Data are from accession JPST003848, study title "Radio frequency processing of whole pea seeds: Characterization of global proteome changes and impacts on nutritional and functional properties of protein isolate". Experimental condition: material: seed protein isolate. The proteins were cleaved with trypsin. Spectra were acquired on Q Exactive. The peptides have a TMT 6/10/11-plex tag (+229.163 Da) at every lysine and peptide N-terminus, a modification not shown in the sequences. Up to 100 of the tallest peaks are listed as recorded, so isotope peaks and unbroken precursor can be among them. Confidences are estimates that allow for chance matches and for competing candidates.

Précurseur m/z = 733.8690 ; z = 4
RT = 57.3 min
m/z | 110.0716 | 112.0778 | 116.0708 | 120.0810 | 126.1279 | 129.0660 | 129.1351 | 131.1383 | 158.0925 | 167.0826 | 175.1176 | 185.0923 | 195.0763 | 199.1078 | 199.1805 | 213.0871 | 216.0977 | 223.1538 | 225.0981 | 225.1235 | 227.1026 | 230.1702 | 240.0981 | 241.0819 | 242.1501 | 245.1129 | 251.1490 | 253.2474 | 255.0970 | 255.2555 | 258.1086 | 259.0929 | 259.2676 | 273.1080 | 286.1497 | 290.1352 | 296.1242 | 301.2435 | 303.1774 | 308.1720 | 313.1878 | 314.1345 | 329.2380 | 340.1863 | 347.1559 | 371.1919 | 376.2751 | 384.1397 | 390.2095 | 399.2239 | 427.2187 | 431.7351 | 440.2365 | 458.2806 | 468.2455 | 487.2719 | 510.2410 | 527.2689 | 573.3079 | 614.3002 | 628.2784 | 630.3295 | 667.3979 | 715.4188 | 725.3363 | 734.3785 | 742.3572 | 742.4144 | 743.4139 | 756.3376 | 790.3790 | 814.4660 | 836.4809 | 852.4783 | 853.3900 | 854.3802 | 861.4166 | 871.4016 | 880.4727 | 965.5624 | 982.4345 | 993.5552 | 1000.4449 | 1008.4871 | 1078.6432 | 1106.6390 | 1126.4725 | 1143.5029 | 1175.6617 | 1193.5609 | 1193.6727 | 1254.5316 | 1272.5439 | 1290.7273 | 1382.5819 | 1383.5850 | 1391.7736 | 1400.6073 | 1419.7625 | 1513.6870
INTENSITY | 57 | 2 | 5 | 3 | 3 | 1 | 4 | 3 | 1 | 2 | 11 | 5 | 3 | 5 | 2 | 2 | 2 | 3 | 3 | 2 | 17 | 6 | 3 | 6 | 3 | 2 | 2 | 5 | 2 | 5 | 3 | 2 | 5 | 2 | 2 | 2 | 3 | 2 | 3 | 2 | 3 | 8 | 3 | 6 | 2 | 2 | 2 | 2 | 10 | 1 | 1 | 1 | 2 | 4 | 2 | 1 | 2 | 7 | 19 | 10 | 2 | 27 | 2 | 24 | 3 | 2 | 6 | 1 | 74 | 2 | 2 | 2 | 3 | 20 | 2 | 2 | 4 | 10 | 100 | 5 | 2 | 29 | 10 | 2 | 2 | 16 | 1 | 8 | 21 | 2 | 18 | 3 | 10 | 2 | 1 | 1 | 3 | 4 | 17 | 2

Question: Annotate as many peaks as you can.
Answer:
175.1176,y1 +R
303.1774,y2 +Q
390.2095,y3 +S
527.2689,y4 +H
614.3002,y5 +S
742.3572,y6 +Q
871.4016,y7 +E
1000.4449,y8 +E
1143.5029,y9 +E(me)
1272.5439,y10 +E
1400.6073,y11 +Q
1513.6870,y12 +L
329.2380,b1 +V
458.2806,b2 +E
573.3079,b3 +D
630.3295,b4 +G
743.4139,b5 +L
880.4727,b6 +H
993.5552,b7 +I
1106.6390,b8 +I
1193.6727,b9 +S
1290.7273,b10 +P
1419.7625,b11 +E
158.0925,y1-NH3
286.1497,y2-NH3
510.2410,y4-NH3
725.3363,y6-NH3
853.3900,y7-H2O
854.3802,y7-NH3
982.4345,y8-H2O
1126.4725,y9-NH3
1254.5316,y10-H2O
1382.5819,y11-H2O
1383.5850,y11-NH3
431.7351,b6-H2O++
1175.6617,b9-H2O
301.2435,a1
715.4188,a5
852.4783,a6
965.5624,a7
1078.6432,a8
1391.7736,a11
167.0826,SP-H2O internal
185.0923,SP internal
199.1078,PE-CO internal
216.0977,QS internal
223.1538,LH-CO internal
225.0981,SH internal
227.1026,PE internal
240.0981,QE-H2O internal
241.0819,EE-H2O internal
242.1501,LQ internal
245.1129,EE(me)-CO internal
251.1490,LH internal
255.0970,EE(me)-H2O internal
258.1086,QE internal
259.0929,EE internal
273.1080,EE(me) internal
296.1242,SPE-H2O internal
308.1720,GLH internal
314.1345,SPE internal
340.1863,PEL internal
371.1919,ELQ internal
427.2187,ISPE internal
468.2455,PELQ internal
110.0716,imm(H)
230.1702,tag ion
126.1279,reporter ion
129.1351,reporter ion
131.1383,reporter ion

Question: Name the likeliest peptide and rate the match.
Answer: VEDGLHIISPELQEE(me)EEQSHSQR (90%)